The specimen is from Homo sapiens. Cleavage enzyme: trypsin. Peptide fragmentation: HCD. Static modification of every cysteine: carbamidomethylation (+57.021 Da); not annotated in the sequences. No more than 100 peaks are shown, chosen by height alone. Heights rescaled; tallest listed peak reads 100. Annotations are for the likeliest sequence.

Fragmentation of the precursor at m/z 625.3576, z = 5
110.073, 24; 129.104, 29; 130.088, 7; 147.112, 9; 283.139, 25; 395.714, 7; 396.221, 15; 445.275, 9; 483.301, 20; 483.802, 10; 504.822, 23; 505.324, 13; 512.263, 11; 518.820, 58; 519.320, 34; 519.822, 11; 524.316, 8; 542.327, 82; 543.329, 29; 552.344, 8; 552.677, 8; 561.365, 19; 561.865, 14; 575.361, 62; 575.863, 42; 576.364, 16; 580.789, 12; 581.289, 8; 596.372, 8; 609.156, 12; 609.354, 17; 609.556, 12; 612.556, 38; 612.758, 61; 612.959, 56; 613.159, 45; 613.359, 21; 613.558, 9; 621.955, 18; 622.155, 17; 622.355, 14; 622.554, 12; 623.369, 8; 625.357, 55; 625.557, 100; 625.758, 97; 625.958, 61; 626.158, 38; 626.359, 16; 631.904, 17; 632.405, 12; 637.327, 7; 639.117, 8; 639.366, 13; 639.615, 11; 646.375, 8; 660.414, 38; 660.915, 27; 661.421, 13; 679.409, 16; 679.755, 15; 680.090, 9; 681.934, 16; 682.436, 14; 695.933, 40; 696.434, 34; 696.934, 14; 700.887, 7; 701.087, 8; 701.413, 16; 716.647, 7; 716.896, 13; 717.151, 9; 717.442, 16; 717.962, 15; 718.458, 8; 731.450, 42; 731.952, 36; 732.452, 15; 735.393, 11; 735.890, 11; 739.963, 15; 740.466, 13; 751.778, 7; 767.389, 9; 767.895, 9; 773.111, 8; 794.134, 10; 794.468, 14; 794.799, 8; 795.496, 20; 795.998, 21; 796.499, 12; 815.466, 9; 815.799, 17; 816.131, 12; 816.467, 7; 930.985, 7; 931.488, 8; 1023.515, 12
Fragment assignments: y1 (147.112) | y4 (445.275) | y5 (542.327) | y9 (1023.515) | y9^2+ (512.263) | y10^2+ (580.789) | y11^2+ (637.327) | y13^2+ (767.389) | y17^2+ (930.985) | b9^2+ (483.301) | b10^2+ (518.820) | b11^2+ (575.361) | b12^2+ (631.904) | b13^2+ (660.414) | b14^2+ (695.933) | b15^2+ (731.450) | b16^2+ (795.496) | b23^3+ (815.466) | y1-17 (130.088) | y7-17^2+ (395.714) | y13-64^2+ (735.393) | p-64^5+ (612.556) | p-17^5+ (621.955) | p^5+ (625.357) | int(PGQ) (283.139) | int(PGQL) (396.221) | immonium H (110.073) | b9^2+ isotope (483.802) | b10^2+ isotope (519.320) | b10^2+ 2nd isotope (519.822) | y5 isotope (543.329) | b11^2+ isotope (575.863) | b11^2+ 2nd isotope (576.364) | y10^2+ isotope (581.289) | p-64^5+ isotope (612.758) | p-64^5+ 2nd isotope (612.959) | p-64^5+ 3rd isotope (613.159) | p-17^5+ isotope (622.155) | p-17^5+ 2nd isotope (622.355) | p-17^5+ 3rd isotope (622.554) | p^5+ isotope (625.557) | p^5+ 2nd isotope (625.758) | p^5+ 3rd isotope (625.958) | b12^2+ isotope (632.405) | b13^2+ isotope (660.915) | b13^2+ 2nd isotope (661.421) | b14^2+ isotope (696.434) | b14^2+ 2nd isotope (696.934) | b15^2+ isotope (731.952) | b15^2+ 2nd isotope (732.452) | y13-64^2+ isotope (735.890) | y13^2+ isotope (767.895) | b16^2+ isotope (795.998) | b16^2+ 2nd isotope (796.499) | b23^3+ isotope (815.799) | b23^3+ 2nd isotope (816.131) | b23^3+ 3rd isotope (816.467) | y17^2+ isotope (931.488)
Ranking: {"RLAVRLGAQALLGAAKM(+15.99)LLHSEQHPGQLK": "99%"}
Theoretical neutral mass: 3121.7659 Da | Error: -4.6 ppm | Backbone bonds with an ion: 15 of 28 | Species: Homo sapiens